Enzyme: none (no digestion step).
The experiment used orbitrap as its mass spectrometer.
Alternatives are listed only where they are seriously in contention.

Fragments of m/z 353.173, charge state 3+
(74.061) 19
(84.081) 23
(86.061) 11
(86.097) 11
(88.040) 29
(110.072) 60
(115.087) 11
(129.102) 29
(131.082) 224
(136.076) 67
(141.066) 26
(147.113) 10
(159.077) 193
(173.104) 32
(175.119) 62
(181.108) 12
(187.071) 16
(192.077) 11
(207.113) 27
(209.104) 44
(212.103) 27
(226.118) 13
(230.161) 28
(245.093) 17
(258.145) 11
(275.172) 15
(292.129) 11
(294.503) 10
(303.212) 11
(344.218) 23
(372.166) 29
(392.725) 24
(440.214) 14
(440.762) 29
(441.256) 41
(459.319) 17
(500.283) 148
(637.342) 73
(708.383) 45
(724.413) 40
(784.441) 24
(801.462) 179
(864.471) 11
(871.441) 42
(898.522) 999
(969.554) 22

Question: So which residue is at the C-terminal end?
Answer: K, lysine.

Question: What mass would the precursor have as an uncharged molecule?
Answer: Take the m/z, subtract 1.00728, multiply what remains by 3, and you get 1056.497 Da.

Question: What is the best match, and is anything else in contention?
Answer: DAYAHPQQK
ID confidence: near certain, 99%

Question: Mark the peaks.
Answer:
74.061  y1^2
84.081  imm(K-NH3)
88.040  a1
110.072  imm(H)
129.102  y1-H2O
136.076  imm(Y)
147.113  y1
159.077  a2
187.071  b2
258.145  y2-NH3
275.172  y2
372.166  int. YAH
500.283  y4
637.342  y5
708.383  y6
871.441  y7